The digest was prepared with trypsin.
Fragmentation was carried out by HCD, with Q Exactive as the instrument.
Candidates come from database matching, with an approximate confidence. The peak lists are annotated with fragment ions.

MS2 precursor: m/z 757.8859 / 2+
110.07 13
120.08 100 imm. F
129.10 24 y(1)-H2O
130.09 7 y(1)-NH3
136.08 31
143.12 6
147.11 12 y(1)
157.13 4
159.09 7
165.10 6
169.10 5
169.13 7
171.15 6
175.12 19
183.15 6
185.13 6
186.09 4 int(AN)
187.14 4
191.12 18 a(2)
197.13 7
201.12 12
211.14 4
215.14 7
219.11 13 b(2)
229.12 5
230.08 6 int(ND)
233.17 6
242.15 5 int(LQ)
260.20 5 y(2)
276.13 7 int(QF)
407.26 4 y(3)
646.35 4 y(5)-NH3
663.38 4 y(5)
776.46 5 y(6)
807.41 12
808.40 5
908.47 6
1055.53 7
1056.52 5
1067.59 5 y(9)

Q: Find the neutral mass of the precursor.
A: M = (m/z − 1.00728) × 2 = 1513.757 Da.

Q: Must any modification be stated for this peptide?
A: No modification to report.

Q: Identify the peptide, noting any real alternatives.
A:
* FANDGSFLQQFLK 0.99

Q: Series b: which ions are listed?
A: b2.

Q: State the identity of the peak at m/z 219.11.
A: The annotation at m/z 219.11 is b(2), which stands for the first 2 residues (FA), charge 1+.